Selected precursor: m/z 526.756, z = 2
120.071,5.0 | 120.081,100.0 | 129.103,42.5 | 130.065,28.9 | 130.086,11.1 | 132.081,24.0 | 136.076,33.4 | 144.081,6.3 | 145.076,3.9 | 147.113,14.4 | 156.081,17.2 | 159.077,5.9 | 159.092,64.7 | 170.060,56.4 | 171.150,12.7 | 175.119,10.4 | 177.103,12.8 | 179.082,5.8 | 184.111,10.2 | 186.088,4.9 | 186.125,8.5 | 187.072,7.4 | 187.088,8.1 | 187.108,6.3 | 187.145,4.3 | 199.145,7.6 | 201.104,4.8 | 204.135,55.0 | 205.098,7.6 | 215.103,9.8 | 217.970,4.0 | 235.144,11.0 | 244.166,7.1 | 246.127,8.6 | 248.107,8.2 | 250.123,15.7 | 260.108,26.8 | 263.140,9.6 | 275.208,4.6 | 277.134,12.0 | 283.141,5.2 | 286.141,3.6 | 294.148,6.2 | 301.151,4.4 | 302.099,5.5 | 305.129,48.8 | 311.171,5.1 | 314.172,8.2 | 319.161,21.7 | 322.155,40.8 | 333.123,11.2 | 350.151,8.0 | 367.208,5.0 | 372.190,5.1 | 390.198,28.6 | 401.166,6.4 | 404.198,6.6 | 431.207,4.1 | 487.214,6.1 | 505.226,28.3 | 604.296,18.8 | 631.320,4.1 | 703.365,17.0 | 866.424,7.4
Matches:
1. WYVVDADGK (confidence 99%)
Mods: none; Theoretical neutral mass: 1051.4975 Da; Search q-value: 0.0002; Protein match: Large ribosomal subunit protein uL13 (rplM, B4EXL9); Location: 15-23; Observed mass: 1051.497 Da; Specificity: one end was not made by the enzyme
Explained peaks:
m/z 129.103: y1-18
m/z 130.086: y1-17
m/z 136.076: Y immonium
m/z 147.113: y1
m/z 159.092: W immonium
m/z 186.125: y2-18
m/z 187.088: y4-17(2+)
m/z 187.108: y2-17
m/z 204.135: y2
m/z 286.141: VDA internal
m/z 301.151: y3-18
m/z 302.099: DAD internal
m/z 314.172: VVD internal
m/z 319.161: y3
m/z 322.155: a2
m/z 350.151: b2
m/z 372.190: y4-18
m/z 390.198: y4
m/z 401.166: VDAD internal
m/z 431.207: b3-18
m/z 487.214: y5-18
m/z 505.226: y5
m/z 604.296: y6
m/z 703.365: y7
m/z 866.424: y8

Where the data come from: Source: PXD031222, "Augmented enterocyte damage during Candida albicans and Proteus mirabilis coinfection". Species in the dataset: Candida albicans and Proteus mirabilis HI4320. Experimental condition: strain: HI4320; medium: KBM cell culture medium; treatment: none (unconditioned medium); time: 5 h. Protein digestion was performed with trypsin. Measurements were performed with Q Exactive HF as the instrument.